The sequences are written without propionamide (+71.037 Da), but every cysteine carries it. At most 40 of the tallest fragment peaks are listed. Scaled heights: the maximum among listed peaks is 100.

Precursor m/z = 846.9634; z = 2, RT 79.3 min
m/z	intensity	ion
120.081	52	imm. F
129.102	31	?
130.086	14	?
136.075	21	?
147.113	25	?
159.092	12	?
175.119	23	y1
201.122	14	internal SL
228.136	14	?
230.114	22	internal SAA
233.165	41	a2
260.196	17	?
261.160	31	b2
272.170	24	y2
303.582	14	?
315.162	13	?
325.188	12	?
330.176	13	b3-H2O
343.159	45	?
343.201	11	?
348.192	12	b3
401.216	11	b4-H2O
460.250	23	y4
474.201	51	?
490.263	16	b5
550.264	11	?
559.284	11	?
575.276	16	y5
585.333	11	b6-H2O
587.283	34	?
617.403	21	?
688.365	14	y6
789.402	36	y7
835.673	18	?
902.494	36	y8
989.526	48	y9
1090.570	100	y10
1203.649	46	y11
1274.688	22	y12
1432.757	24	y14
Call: LFSAALTSLTLDTSPR
How sure: 99%
PTMs: none | Precursor error: +1.7 ppm | Backbone bonds with an ion: 13 of 15 | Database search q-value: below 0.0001 | Taxon: Bos taurus | Neutral mass: 1691.912 Da | Residues whose order the peaks leave open: L1-F2, T13-S14

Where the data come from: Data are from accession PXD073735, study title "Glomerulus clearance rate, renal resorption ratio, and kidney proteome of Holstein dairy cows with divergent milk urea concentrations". Sample species: Bos taurus. Recorded for this sample: strain: German Holstein; material: kidney cortex and medulla; medium: total mixed ration, 15% crude protein. Proteolytic enzyme: trypsin. The spectra were recorded on Q Exactive HF.